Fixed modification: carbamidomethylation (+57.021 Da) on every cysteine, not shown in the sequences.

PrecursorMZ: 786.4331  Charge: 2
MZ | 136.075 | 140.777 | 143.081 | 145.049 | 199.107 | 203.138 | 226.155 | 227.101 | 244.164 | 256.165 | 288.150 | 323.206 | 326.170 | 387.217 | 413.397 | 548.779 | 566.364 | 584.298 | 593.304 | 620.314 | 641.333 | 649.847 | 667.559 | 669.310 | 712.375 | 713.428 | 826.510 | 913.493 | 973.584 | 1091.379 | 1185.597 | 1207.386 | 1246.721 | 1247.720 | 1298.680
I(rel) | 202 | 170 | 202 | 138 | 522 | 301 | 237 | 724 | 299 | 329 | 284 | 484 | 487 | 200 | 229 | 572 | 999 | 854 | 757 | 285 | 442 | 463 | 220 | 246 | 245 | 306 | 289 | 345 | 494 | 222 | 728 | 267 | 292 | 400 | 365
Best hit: VMRPSQTLNSAIAAL (prob. 0.90)
PTMs: none; Precursor mass error: +1.0 ppm; Bond coverage: 5 of 14; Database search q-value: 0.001; Precursor neutral mass: 1570.852 Da
Fragment ions: 203.138 [y2], 256.165 [y3-H2O], 387.217 [b3], 548.779 [b10-H2O^2+], 584.298 [b11-H2O^2+], 593.304 [b11^2+], 641.333 [b12-NH3^2+], 649.847 [b12^2+], 712.375 [b14-NH3^2+], 913.493 [b8], 1185.597 [b11], 1298.680 [b12]

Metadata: Protease used: trypsin. For these measurements the instrument was Orbitrap Fusion Lumos and fragmentation was done by HCD.